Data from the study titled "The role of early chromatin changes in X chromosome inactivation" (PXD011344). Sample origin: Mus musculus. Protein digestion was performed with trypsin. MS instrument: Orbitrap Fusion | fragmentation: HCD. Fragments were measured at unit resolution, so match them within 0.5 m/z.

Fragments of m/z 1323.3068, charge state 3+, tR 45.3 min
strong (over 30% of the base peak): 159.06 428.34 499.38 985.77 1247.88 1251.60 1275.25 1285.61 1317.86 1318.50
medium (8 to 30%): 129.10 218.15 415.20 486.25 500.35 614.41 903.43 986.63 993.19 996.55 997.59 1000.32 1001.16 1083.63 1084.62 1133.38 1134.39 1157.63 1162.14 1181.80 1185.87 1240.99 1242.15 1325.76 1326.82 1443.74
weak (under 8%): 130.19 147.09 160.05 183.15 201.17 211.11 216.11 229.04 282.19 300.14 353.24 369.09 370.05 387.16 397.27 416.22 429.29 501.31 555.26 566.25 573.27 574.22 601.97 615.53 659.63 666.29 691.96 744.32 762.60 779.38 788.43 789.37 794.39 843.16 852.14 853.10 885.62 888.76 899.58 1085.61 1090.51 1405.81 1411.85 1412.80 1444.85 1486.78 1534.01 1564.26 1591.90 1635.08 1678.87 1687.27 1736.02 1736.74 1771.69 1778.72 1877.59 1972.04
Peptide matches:
1) DLWASKSDNEETLGRPAQPPNAGESPHSPGVEDAPIAK	0.99
Modifications: none | Calculated mass: 3966.8984 Da | Share of listed intensity explained: 37% | Bond coverage: 16 of 37 | Taxon: Mus musculus | Observed mass: 3966.899 Da | Residues the ladder does not order: D1-L2, K6-S7, N9-E10, E11-R15, P16-Q18, P19-H27, G30-E32, P35-I36, A37-K38
Peaks accounted for:
y1-H2O 129.10
W immonium 159.06
b2-H2O 211.11
y2 218.15
b2 229.04
a3 387.16
b3-H2O 397.27
b3 415.20
b3 iso1 416.22
y4 428.34
y4 iso1 429.29
b4 486.25
y5 499.38
y5 iso1 500.35
b5-H2O 555.26
b5 573.27
b5 iso1 574.22
y6 614.41
y6 iso1 615.53
b7 788.43
b15 2+ 852.14
y9 899.58
b8 903.43
y20 2+ 985.77
y10 996.55
y10 iso1 997.59
b18 2+ or b9-NH3 1000.32
y11 1083.63
y11 iso1 1084.62
b33 3+ 1157.63
y28 2+ 1411.85
b28 2+ 1486.78